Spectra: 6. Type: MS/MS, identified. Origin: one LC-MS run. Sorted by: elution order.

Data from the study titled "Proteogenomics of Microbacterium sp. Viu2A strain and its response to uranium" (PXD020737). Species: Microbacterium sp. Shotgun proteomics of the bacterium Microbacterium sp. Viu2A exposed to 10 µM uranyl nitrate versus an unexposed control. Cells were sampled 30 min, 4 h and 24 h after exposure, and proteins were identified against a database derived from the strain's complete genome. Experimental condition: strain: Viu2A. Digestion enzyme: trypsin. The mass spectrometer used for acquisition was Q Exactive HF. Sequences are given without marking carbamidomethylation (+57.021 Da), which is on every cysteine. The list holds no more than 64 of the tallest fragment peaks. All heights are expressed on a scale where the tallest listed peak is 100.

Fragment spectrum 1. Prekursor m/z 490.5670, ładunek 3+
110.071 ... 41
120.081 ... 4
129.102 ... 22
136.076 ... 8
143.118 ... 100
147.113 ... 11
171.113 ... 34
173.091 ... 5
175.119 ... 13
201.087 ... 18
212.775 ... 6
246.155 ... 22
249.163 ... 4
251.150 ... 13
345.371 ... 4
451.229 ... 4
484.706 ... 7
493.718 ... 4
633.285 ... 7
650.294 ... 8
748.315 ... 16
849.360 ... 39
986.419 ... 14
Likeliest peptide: AVAELHTDEEEAR
Certainty: near certain
Precursor error: -0.2 ppm | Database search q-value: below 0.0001
Ion assignments: 143.118 (a2), 110.071 (imm H), 849.360 (y7), 171.113 (b2), 246.155 (y2), 201.087 (internal AE), 748.315 (y6), 986.419 (y8), 251.150 (internal LH), 175.119 (y1), 650.294 (y11²⁺), 484.706 (y8-H2O²⁺), 633.285 (y5), 173.091 (internal AE-CO), 451.229 (internal AELH), 493.718 (y8²⁺)

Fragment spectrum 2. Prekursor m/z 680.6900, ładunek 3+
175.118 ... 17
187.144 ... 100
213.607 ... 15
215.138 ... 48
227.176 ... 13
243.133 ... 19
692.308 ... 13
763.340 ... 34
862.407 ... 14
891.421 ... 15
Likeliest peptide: TIILVSHSAQQVAELCDR
Certainty: very likely
Precursor error: +0.6 ppm | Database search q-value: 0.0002
Ion assignments: 187.144 (a2), 215.138 (b2), 763.340 (y6), 243.133 (internal EL), 175.118 (y1), 862.407 (y7), 227.176 (internal II), 692.308 (y5)

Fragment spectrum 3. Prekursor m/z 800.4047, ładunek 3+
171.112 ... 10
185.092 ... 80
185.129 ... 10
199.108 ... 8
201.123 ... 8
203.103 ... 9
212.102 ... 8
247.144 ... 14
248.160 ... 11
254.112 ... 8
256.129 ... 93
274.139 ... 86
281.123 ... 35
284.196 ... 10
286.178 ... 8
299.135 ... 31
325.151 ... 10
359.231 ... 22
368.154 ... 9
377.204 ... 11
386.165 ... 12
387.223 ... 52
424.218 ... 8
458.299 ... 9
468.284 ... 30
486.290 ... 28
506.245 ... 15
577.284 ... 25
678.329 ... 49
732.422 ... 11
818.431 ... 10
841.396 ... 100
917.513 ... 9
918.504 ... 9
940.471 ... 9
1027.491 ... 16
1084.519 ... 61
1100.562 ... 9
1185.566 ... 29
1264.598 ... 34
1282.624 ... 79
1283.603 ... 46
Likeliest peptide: TTALVFVSPSNPTGSVYTAEETK
Certainty: near certain
Precursor error: +0.8 ppm | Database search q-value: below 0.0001
Ion assignments: 841.396 (y7), 256.129 (b3-H2O), 274.139 (b3), 185.092 (b2-H2O), 1282.624 (y12), 1084.519 (y10), 387.223 (b4), 678.329 (y6), 281.123 (internal PSN-H2O), 1264.598 (y12-H2O), 299.135 (internal PSN), 468.284 (b5-H2O), 1185.566 (y11), 486.290 (b5), 577.284 (y5), 359.231 (a4), 1027.491 (y9), 506.245 (y4), 247.144 (internal VF), 386.165 (internal SPSN), 377.204 (y3), 248.160 (y2), 732.422 (b7), 284.196 (internal ALV), 171.112 (internal PT-CO), 185.129 (internal AL), 940.471 (y8), 458.299 (a5), 203.103 (b2), 1100.562 (b11-NH3), 286.178 (internal TAL), 212.102 (internal NP), 199.108 (internal PT)

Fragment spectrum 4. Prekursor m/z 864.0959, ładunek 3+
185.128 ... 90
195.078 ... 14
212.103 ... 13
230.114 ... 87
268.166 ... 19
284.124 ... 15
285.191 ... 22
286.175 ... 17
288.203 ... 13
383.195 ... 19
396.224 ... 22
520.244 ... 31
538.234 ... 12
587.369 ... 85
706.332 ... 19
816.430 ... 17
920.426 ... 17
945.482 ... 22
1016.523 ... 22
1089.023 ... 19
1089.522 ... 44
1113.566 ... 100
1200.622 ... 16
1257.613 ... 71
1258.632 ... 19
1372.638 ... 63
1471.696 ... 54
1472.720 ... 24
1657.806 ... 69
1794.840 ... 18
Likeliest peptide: ALTQPDAVHWVDGSPAENDWLLR
Certainty: near certain
Precursor error: +1.8 ppm | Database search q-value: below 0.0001
Ion assignments: 1113.566 (y9), 185.128 (b2), 230.114 (internal TQ), 587.369 (y4), 1257.613 (y11), 1657.806 (y14), 1372.638 (y12), 1471.696 (y13), 1089.522 (y19²⁺+i), 1016.523 (y8), 396.224 (b4-H2O), 945.482 (y7), 706.332 (internal PDAVHW), 1089.023 (y19²⁺), 268.166 (b3-H2O), 383.195 (internal PDAV), 1794.840 (y15), 816.430 (y6), 286.175 (b3), 1200.622 (y10), 284.124 (internal PDA), 288.203 (y2), 212.103 (internal TQ-H2O)

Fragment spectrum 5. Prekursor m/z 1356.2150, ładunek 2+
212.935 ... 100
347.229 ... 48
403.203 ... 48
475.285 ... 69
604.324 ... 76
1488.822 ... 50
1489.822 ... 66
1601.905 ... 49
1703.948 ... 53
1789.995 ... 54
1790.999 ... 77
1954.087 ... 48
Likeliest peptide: SIMEGIQYSTINKDTTLLVEQSIK
Certainty: very likely
Precursor error: +2.0 ppm | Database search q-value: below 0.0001
Ion assignments: 1790.999 (y16+i), 604.324 (y5), 475.285 (y4), 1489.822 (y13+i), 1789.995 (y16), 1488.822 (y13), 1601.905 (y14), 347.229 (y3)

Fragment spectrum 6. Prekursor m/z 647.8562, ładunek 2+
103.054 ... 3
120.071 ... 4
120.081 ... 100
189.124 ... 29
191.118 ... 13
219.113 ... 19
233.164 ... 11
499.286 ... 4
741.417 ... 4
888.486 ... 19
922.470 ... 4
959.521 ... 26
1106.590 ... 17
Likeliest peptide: FALEKDLAAFIG
Certainty: very likely
Precursor error: +0.7 ppm | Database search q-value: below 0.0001
Ion assignments: 120.081 (imm F), 189.124 (y2), 959.521 (b9), 888.486 (b8), 219.113 (b2), 1106.590 (b10), 191.118 (a2)